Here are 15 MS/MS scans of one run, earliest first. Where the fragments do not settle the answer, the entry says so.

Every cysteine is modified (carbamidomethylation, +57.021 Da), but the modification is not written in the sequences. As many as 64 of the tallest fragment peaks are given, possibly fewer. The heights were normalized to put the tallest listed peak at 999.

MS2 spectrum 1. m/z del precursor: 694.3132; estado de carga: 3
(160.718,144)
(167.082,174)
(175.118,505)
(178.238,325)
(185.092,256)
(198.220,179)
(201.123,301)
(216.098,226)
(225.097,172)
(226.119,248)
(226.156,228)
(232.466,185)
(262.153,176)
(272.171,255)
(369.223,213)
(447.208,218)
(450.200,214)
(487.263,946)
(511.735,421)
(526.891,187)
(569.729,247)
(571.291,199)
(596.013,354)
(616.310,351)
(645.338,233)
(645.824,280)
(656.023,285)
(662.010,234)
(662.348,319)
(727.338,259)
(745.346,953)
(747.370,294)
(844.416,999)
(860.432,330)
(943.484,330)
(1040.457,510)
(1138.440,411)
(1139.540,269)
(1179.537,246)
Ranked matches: {"ASRVPSS[Phospho]DEEVVEEPQSR": 0.30, "AS[Phospho]RVPSSDEEVVEEPQSR": 0.30, "ASRVPS[Phospho]SDEEVVEEPQSR": 0.30}
Too few site-determining ions to place the modification firmly.
Assignments, taking the likeliest candidate: 167.082 [int(PS-H2O)], 175.118 [y(1)], 185.092 [int(PS)], 216.098 [int(QS)], 226.119 [int(PQ)], 262.153 [y(2)], 487.263 [y(4)], 569.729 [b(10)^2], 616.310 [y(5)], 727.338 [y(6)-H2O], 745.346 [y(6)], 844.416 [y(7)], 943.484 [y(8)], 1040.457 [b(10)-H3PO4], 1138.440 [b(10)], 1139.540 [b(11)-H3PO4]

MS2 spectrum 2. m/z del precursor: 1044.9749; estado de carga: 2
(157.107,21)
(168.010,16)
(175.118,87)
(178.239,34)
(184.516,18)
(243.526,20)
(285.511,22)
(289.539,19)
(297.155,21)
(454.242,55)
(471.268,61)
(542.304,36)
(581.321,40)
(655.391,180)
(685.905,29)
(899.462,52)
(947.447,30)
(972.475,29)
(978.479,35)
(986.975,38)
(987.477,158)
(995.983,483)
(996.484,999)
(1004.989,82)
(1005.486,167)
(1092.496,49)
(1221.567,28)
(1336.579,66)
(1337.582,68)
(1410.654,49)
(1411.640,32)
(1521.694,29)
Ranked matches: {"RHSSLPTES[Phospho]DEDIAPAQR": 0.50, "RHSSLPT[Phospho]ESDEDIAPAQR": 0.30, "RHSS[Phospho]LPTESDEDIAPAQR": 0.05, "RHS[Phospho]SLPTESDEDIAPAQR": 0.05}
Too few site-determining ions to place the modification firmly.
Assignments, taking the likeliest candidate: 157.107 [y(1)-H2O], 175.118 [y(1)], 297.155 [int(PAQ)], 454.242 [y(4)-NH3], 471.268 [y(4)], 542.304 [y(5)], 581.321 [b(5)], 655.391 [y(6)], 899.462 [y(8)], 995.983 [precursor-H3PO4^2], 996.484 [y(9)-H2O], 1092.496 [b(10)-H3PO4], 1221.567 [b(11)-H3PO4], 1336.579 [b(12)-H3PO4], 1337.582 [b(12)-H3PO4 M+1], 1410.654 [y(13)-H3PO4]

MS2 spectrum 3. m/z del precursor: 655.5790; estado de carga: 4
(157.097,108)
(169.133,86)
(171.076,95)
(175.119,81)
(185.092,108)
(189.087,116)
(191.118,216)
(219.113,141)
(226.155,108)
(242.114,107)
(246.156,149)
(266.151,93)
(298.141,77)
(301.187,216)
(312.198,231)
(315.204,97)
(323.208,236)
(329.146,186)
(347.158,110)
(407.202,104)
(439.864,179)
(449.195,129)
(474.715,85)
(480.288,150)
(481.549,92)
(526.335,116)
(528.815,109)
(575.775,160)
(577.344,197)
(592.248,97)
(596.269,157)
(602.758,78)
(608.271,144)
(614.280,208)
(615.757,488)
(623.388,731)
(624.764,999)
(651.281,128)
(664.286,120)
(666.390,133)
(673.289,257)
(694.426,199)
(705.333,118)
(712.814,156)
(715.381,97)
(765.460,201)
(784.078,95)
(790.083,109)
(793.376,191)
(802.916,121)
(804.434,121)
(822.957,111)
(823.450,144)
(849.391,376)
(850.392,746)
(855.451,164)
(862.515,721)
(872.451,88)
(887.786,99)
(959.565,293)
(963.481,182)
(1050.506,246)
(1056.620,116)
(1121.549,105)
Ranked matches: {"FAPPAESGS[Phospho]PSKETPPPPAAPPKPGK": 0.45, "FAPPAESGSPSKET[Phospho]PPPPAAPPKPGK": 0.20, "FAPPAESGSPS[Phospho]KETPPPPAAPPKPGK": 0.10, "FAPPAES[Phospho]GSPSKETPPPPAAPPKPGK": 0.10}
Too few site-determining ions to place the modification firmly.
Assignments, taking the likeliest candidate: 191.118 [a(2)], 219.113 [b(2)], 266.151 [int(APP)], 298.141 [int(PAE)], 301.187 [y(3)], 312.198 [y(6)^2], 323.208 [int(PPK)], 480.288 [y(10)^2], 526.335 [y(5)], 528.815 [y(11)^2], 577.344 [y(12)^2], 623.388 [y(6)], 694.426 [y(7)], 765.460 [y(8)], 862.515 [y(9)], 959.565 [y(10)], 1056.620 [y(11)]
Another precursor seems to contribute: TSASIGSLCADAR, charge 2, m/z 654.82; its peaks: 175.119 [y(1)], 189.087 [b(2)], 246.156 [y(2)], 347.158 [b(4)], 592.248 [y(5)], 705.333 [y(6)], 849.391 [y(8)]

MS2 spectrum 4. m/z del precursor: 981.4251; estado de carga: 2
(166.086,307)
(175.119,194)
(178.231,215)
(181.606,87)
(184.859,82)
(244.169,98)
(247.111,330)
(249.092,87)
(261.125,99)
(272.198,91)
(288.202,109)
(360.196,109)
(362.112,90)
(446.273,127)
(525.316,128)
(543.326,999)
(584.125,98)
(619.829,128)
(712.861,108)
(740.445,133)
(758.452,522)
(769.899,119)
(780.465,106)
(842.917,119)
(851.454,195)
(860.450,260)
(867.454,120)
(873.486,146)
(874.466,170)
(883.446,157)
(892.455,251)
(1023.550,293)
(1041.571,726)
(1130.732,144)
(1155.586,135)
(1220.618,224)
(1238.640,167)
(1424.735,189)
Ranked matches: {"VM[Oxidation]LGET[Phospho]NPADS[Phospho]KPGTIR": 0.98}
Monoisotopic mass: 1960.8367 Da; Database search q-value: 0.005
Assignments: 175.119 [y(1)], 247.111 [b(2)], 288.202 [y(2)], 360.196 [b(3)], 446.273 [y(4)], 525.316 [y(5)-H2O], 543.326 [y(5)], 740.445 [y(7)-H3PO4], 1023.550 [y(10)-H3PO4]

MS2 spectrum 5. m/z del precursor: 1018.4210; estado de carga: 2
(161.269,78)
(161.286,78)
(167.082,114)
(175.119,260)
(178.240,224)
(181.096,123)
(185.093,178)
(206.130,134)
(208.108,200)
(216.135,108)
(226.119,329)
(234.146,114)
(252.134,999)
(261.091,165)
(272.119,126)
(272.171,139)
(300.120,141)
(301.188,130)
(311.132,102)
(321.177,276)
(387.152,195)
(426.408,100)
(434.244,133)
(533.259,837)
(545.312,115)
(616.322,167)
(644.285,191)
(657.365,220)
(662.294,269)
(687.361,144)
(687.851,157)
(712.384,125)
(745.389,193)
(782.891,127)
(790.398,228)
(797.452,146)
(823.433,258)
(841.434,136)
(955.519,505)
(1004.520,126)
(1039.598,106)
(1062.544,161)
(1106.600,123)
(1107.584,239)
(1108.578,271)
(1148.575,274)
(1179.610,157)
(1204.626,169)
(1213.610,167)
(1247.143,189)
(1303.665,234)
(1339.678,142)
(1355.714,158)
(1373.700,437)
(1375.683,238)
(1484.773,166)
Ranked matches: {"SPSDSS[Phospho]TAST[Phospho]PIAEQIER": 0.15, "SPSDSST[Phospho]AST[Phospho]PIAEQIER": 0.15, "SPSDS[Phospho]STAST[Phospho]PIAEQIER": 0.10, "SPSDSS[Phospho]TAS[Phospho]TPIAEQIER": 0.10, "anything else": 0.50}
Too few site-determining ions to place the modification firmly.
Assignments, taking the likeliest candidate: 167.082 [b(2)-H2O], 175.119 [y(1)], 185.093 [b(2)], 272.119 [b(3)], 387.152 [b(4)], 545.312 [y(4)], 745.389 [y(6)], 841.434 [y(7)-NH3], 955.519 [y(8)]

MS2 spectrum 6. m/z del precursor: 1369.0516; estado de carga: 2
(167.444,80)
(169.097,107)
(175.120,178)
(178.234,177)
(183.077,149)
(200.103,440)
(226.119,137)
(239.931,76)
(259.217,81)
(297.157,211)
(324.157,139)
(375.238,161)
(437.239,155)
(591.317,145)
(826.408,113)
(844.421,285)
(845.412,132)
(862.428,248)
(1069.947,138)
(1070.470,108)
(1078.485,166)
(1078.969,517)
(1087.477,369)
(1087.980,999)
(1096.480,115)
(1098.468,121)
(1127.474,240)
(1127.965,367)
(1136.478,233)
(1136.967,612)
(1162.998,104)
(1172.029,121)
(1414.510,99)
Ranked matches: {"AQPAPPELNSESEDY[Phospho]S[Phospho]PSSSETVR": 0.30, "AQPAPPELNSES[Phospho]EDYS[Phospho]PSSSETVR": 0.25, "AQPAPPELNS[Phospho]ESEDYS[Phospho]PSSSETVR": 0.20, "AQPAPPELNSESEDYS[Phospho]PSS[Phospho]SETVR": 0.05, "anything else": 0.20}
Too few site-determining ions to place the modification firmly.
Assignments, taking the likeliest candidate: 175.120 [y(1)], 183.077 [b(2)-NH3], 200.103 [b(2)], 297.157 [b(3)], 324.157 [int(PPE)], 375.238 [y(3)], 437.239 [int(PPEL)], 591.317 [y(5)], 844.421 [y(8)-H2O], 845.412 [y(8)-NH3], 862.428 [y(8)], 1136.478 [y(20)-H3PO4^2]

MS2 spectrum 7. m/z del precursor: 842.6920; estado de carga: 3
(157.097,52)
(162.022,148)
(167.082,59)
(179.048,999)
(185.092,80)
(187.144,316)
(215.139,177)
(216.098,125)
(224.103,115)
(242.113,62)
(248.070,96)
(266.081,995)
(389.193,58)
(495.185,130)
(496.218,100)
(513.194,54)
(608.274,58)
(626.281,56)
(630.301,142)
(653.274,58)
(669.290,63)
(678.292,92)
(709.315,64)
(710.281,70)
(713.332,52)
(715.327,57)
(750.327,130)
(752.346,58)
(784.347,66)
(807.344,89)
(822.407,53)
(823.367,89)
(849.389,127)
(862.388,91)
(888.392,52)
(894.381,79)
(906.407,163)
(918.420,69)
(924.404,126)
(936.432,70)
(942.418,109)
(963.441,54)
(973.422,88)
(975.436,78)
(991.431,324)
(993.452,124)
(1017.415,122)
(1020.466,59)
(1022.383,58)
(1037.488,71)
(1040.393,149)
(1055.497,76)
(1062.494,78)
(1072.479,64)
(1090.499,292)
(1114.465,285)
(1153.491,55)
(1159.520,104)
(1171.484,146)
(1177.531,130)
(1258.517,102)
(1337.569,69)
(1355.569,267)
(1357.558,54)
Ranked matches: {"TLS[Phospho]QSSESGTLPSGPPGHTMEVSC": 0.25, "TLSQS[Phospho]SESGTLPSGPPGHTMEVSC": 0.25, "TLSQSS[Phospho]ESGTLPSGPPGHTMEVSC": 0.25, "TLSQSSES[Phospho]GTLPSGPPGHTMEVSC": 0.10, "anything else": 0.15}
Too few site-determining ions to place the modification firmly.
Assignments, taking the likeliest candidate: 157.097 [int(PS-CO)], 167.082 [int(PS-H2O)], 179.048 [y(1)], 185.092 [int(PS)], 187.144 [a(2)], 215.139 [b(2)], 216.098 [int(QS)], 224.103 [int(PSG-H2O)], 242.113 [int(PSG)], 248.070 [y(2)-H2O], 266.081 [y(2)], 389.193 [int(PPGH)], 653.274 [int(PGHTME)], 669.290 [y(13)-H2O^2], 678.292 [y(13)^2], 715.327 [b(7)-H3PO4], 942.418 [b(19)-H2O^2], 1017.415 [y(9)], 1040.393 [b(10)-H2O], 1114.465 [y(10)], 1171.484 [b(11)], 1258.517 [y(12)], 1337.569 [b(13)-H2O], 1355.569 [b(13)]

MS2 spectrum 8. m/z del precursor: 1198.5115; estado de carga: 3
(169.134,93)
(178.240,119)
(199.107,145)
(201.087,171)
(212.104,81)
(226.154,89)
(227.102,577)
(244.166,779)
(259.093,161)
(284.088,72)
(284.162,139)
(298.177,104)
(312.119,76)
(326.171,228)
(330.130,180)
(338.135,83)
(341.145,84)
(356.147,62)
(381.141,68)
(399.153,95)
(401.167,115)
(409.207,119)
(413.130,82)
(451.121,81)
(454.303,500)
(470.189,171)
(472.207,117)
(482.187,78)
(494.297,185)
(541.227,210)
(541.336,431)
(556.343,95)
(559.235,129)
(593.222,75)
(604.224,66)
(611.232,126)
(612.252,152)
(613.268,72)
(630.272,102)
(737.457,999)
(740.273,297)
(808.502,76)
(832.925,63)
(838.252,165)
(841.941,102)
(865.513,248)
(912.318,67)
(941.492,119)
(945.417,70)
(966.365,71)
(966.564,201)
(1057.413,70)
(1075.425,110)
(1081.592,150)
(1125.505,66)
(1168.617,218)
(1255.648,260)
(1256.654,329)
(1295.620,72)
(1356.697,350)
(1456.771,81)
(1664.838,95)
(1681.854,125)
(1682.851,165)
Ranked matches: {"AEEAASASADGDPS[Phospho]GEEEEPEVTSSDTGAPVSPLPK": 0.90, "AEEAASAS[Phospho]ADGDPSGEEEEPEVTSSDTGAPVSPLPK": 0.10}
Too few site-determining ions to place the modification firmly.
Monoisotopic mass: 3592.5102 Da; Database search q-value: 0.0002
Assignments, taking the likeliest candidate: 199.107 [int(EP-CO)], 201.087 [b(2)], 226.154 [y(2)-H2O], 227.102 [int(EP)], 244.166 [y(2)], 259.093 [int(EE)], 284.162 [int(PVS)], 298.177 [int(SPL)], 312.119 [b(3)-H2O], 326.171 [int(PEV)], 330.130 [b(3)], 338.135 [int(EEP-H2O)], 356.147 [int(EEP)], 401.167 [b(4)], 451.121 [int(PS[Phospho]GE)], 454.303 [y(4)], 472.207 [b(5)], 494.297 [int(PVSPL)], 541.227 [b(6)-H2O], 541.336 [y(5)], 559.235 [b(6)], 630.272 [b(7)], 737.457 [y(7)], 808.502 [y(8)], 832.925 [y(17)-NH3^2], 865.513 [y(9)], 966.564 [y(10)], 1057.413 [b(12)-H2O], 1075.425 [b(12)], 1081.592 [y(11)], 1168.617 [y(12)], 1255.648 [y(13)], 1256.654 [y(13) M+1], 1356.697 [y(14)], 1664.838 [y(17)-NH3], 1681.854 [y(17)], 1682.851 [y(17) M+1]

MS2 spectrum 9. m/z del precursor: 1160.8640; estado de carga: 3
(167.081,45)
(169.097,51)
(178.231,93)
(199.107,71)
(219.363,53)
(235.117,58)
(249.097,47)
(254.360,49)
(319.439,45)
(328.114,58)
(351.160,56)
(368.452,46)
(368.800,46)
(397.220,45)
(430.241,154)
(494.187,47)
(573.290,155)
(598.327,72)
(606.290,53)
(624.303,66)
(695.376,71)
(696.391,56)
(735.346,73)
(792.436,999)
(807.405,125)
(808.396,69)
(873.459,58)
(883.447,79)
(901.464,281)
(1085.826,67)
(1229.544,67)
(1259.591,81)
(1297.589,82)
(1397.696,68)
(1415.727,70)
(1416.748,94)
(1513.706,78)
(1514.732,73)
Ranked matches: {"KGTTPSDLTPDDS[Phospho]PLQSFPASPTST[Phospho]PPPAPASR": 0.20, "KGTTPSDLTPDDS[Phospho]PLQSFPAS[Phospho]PTSTPPPAPASR": 0.15, "KGTTPSDLTPDDS[Phospho]PLQSFPASPTS[Phospho]TPPPAPASR": 0.10, "KGTTPSDLTPDDS[Phospho]PLQSFPASPT[Phospho]STPPPAPASR": 0.05, "anything else": 0.50}
Too few site-determining ions to place the modification firmly.
Assignments, taking the likeliest candidate: 169.097 [b(2)-NH3], 199.107 [int(TP)], 328.114 [int(PDD)], 430.241 [y(4)], 598.327 [y(6)], 695.376 [y(7)], 792.436 [y(8)], 883.447 [b(9)-H2O], 901.464 [b(9)], 1297.589 [b(13)-H3PO4], 1415.727 [y(15)-H3PO4], 1513.706 [y(15)]

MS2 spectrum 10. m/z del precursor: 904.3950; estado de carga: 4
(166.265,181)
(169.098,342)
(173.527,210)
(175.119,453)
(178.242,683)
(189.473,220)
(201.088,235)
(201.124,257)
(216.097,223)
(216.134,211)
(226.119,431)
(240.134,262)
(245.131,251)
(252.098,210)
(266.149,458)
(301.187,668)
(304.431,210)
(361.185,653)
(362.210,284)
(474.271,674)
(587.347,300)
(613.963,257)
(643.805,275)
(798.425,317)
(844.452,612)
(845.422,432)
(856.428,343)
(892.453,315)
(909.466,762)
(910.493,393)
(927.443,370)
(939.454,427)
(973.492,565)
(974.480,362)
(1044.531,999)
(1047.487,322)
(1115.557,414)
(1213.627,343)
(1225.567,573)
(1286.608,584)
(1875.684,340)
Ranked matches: {"VDGPDVALKDS[Phospho]DQVAQSDGEES[Phospho]PAAEEQLLGER": 0.40, "VDGPDVALKDSDQVAQS[Phospho]DGEES[Phospho]PAAEEQLLGER": 0.25, "VDGPDVALKDS[Phospho]DQVAQS[Phospho]DGEESPAAEEQLLGER": 0.20}
Too few site-determining ions to place the modification firmly.
Assignments, taking the likeliest candidate: 175.119 [y(1)], 240.134 [int(PAA)], 361.185 [y(3)], 474.271 [y(4)], 587.347 [y(5)], 844.452 [y(7)], 973.492 [y(8)], 1044.531 [y(9)], 1115.557 [y(10)]

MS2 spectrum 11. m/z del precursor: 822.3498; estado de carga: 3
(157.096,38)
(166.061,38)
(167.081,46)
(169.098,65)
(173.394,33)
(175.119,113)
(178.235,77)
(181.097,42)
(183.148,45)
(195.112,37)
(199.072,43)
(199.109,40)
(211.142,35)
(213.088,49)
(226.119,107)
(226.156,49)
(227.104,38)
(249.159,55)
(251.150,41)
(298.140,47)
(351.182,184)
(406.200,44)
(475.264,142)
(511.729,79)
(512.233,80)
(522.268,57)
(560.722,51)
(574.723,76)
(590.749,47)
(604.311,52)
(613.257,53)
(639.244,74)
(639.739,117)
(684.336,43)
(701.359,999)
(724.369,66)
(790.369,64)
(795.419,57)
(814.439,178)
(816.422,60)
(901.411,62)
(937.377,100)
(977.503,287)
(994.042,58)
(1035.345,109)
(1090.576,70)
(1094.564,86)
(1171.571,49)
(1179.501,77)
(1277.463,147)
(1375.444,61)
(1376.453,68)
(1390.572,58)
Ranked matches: {"HSSATES[Phospho]ADS[Phospho]IEIYIPEAQTR": 0.75, "HS[Phospho]SATESADS[Phospho]IEIYIPEAQTR": 0.05, "anything else": 0.20}
Too few site-determining ions to place the modification firmly.
Assignments, taking the likeliest candidate: 175.119 [y(1)], 183.148 [int(IP-CO)], 199.109 [int(PE-CO)], 211.142 [int(IP)], 227.104 [int(PE)], 298.140 [int(PEA)], 351.182 [y(6)^2], 406.200 [int(EIY)], 475.264 [y(4)], 574.723 [b(11)-H3PO4^2], 604.311 [y(5)], 613.257 [b(6)], 639.244 [b(12)-H3PO4^2], 684.336 [y(6)-NH3], 701.359 [y(6)], 814.439 [y(7)], 977.503 [y(8)], 1035.345 [b(10)-H3PO4], 1090.576 [y(9)], 1277.463 [b(12)-H3PO4], 1375.444 [b(12)], 1376.453 [b(12) M+1]

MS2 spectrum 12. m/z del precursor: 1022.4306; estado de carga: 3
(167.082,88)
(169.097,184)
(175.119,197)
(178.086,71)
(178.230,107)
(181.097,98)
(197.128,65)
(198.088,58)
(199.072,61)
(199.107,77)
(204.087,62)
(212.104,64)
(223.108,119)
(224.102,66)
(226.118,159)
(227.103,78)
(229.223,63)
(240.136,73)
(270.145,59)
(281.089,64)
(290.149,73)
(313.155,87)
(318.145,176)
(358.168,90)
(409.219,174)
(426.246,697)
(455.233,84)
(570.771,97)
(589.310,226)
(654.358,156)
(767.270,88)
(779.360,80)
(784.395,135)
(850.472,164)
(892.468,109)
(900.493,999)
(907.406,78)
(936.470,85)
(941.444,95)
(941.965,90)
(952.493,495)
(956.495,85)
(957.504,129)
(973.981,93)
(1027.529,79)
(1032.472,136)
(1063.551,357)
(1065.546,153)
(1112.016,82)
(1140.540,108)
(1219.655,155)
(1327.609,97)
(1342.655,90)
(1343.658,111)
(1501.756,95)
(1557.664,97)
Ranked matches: {"YSPGYCSSDS[Phospho]PLDS[Phospho]PTKYPTLYPPGR": 0.20, "YS[Phospho]PGYCSSDSPLDS[Phospho]PTKYPTLYPPGR": 0.20, "anything else": 0.60}
Too few site-determining ions to place the modification firmly.
Assignments, taking the likeliest candidate: 175.119 [y(1)], 223.108 [a(2)], 318.145 [int(PGY)], 409.219 [y(4)-NH3], 426.246 [y(4)], 589.310 [y(5)], 892.468 [y(16)-H3PO4^2], 900.493 [y(8)], 1063.551 [y(9)]

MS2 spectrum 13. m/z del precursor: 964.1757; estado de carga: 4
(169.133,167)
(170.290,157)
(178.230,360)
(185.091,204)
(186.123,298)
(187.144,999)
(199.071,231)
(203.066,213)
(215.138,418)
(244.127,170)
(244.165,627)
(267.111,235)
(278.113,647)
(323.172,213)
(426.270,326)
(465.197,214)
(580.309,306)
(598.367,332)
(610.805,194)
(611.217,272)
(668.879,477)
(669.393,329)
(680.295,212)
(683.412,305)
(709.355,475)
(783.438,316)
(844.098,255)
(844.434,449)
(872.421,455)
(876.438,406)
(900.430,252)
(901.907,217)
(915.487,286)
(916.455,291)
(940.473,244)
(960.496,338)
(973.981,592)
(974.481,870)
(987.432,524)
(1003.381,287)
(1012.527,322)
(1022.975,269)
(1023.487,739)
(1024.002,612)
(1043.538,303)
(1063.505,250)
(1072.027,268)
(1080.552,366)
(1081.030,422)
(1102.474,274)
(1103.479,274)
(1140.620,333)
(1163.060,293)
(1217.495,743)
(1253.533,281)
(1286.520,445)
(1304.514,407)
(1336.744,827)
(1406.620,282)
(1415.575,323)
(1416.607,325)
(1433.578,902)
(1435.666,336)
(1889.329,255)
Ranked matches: {"TLLDHEYDDDSEYNVDSYNMPVKDVDKELS[Phospho]PK": 0.99}
Monoisotopic mass: 3852.6601 Da
Assignments: 187.144 [a(2)], 203.066 [int(DS)], 215.138 [b(2)], 244.127 [int(KD)], 244.165 [y(2)], 267.111 [int(HE)], 278.113 [int(YN)], 426.270 [y(4)-H3PO4], 465.197 [int(VDSY)], 580.309 [b(5)], 610.805 [y(10)-H2O^2], 668.879 [y(12)-H3PO4^2], 683.412 [y(6)-H3PO4], 709.355 [b(6)], 872.421 [b(7)], 916.455 [y(16)-H3PO4^2], 973.981 [y(17)-H3PO4^2], 974.481 [y(17)-H3PO4^2 M+1], 987.432 [b(8)], 1012.527 [y(9)-H3PO4], 1022.975 [y(17)^2], 1063.505 [y(18)-H2O^2], 1080.552 [y(19)-H3PO4^2], 1102.474 [b(9)], 1103.479 [b(9) M+1], 1140.620 [y(10)-H3PO4], 1217.495 [b(10)], 1286.520 [b(11)-H2O], 1304.514 [b(11)], 1336.744 [y(12)-H3PO4], 1415.575 [b(12)-H2O], 1433.578 [b(12)]

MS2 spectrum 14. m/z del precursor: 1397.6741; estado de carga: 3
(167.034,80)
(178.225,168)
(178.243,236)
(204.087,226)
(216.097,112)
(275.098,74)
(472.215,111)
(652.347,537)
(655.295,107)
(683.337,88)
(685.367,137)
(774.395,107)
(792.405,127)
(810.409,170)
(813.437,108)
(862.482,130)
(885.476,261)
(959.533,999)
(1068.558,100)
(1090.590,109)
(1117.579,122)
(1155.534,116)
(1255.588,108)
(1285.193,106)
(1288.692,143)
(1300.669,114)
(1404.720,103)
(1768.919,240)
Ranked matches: {"SQQQKPEEEAVSSSQS[Phospho]PTATEIPGPLGSGLMPPLPFFNK": 0.30, "SQQQKPEEEAVS[Phospho]SSQSPTATEIPGPLGSGLMPPLPFFNK": 0.10, "SQQQKPEEEAVSS[Phospho]SQSPTATEIPGPLGSGLMPPLPFFNK": 0.05, "SQQQKPEEEAVSSS[Phospho]QSPTATEIPGPLGSGLMPPLPFFNK": 0.05, "anything else": 0.50}
Too few site-determining ions to place the modification firmly.
Assignments, taking the likeliest candidate: 216.097 [b(2)], 472.215 [b(4)], 652.347 [y(5)], 655.295 [int(PEEEAV)], 862.482 [y(7)], 959.533 [y(8)], 1090.590 [y(9)], 1155.534 [b(10)], 1404.720 [y(13)], 1768.919 [y(17)]

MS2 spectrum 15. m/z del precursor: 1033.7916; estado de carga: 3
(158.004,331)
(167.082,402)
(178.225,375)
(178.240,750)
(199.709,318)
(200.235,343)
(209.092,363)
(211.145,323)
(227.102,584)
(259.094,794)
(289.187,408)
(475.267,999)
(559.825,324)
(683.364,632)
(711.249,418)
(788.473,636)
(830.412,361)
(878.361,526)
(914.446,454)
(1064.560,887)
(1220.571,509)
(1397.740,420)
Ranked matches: {"VGAGS[Phospho]QTVETGS[Phospho]ETEEEAIFESLIWAAK": 0.10, "VGAGS[Phospho]QT[Phospho]VETGSETEEEAIFESLIWAAK": 0.10, "VGAGSQT[Phospho]VETGS[Phospho]ETEEEAIFESLIWAAK": 0.05, "VGAGS[Phospho]QTVET[Phospho]GSETEEEAIFESLIWAAK": 0.05, "anything else": 0.70}
Too few site-determining ions to place the modification firmly.
Assignments, taking the likeliest candidate: 289.187 [y(3)], 475.267 [y(4)], 788.473 [y(7)], 1064.560 [y(9)]

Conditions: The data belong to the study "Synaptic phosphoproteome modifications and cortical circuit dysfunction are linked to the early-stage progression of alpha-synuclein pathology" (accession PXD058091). Sample organism: Mus musculus. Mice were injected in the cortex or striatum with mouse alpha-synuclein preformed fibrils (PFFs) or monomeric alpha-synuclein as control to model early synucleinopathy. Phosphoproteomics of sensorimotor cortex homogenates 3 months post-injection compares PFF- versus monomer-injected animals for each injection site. Conditions of this sample: strain: C57; material: sensorimotor cortex homogenate; treatment: monomeric alpha-synuclein (control); time: 3 months post-injection; extract: phosphopeptide enrichment (PolyMAC). Digestion enzyme: trypsin. Measured on Orbitrap Fusion Lumos (HCD).